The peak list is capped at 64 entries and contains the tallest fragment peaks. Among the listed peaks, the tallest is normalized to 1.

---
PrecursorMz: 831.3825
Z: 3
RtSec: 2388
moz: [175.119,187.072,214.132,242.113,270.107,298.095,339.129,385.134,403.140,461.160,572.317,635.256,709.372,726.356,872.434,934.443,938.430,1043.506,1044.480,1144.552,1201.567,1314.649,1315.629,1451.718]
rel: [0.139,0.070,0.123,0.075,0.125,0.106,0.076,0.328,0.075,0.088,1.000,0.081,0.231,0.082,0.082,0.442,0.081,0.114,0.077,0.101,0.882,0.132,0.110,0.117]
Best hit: EGSELTTYC[+57.0215]HIGTGNYHPQTAR [99%]
Modified residues: carbamidomethylation on C9; Molecular formula: C105H158N32O37S; Monoisotopic mass: 2491.1186 Da; Error: +2.8 ppm; Backbone bonds with an ion: 12 of 21; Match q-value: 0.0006; Measured neutral mass: 2491.126 Da; Residues the ladder does not order: E1-G2, S3-E4, L5-T6, T7-C9, G14-N15, P18-A21
Peaks accounted for:
mz,ion
175.119,y1
187.072,b2
298.095,internal-C[+57.0215]H
385.134,b4-18
403.140,b4
461.160,internal-YC[+57.0215]H
572.317,y5
709.372,y6
726.356,y13^2+
872.434,y7
938.430,y16^2+
1043.506,y9
1144.552,y10
1201.567,y11
1314.649,y12
1451.718,y13

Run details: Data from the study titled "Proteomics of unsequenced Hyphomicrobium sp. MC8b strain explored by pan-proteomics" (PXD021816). The sample derives from Hyphomicrobium sp. MC8b. The sample: strain: MC8b; material: cells; medium: mineral minimal medium; time: exponential phase; genome: PRJEB40967. Peptides were produced with trypsin as the protease. The experiment used Q Exactive HF as its mass spectrometer.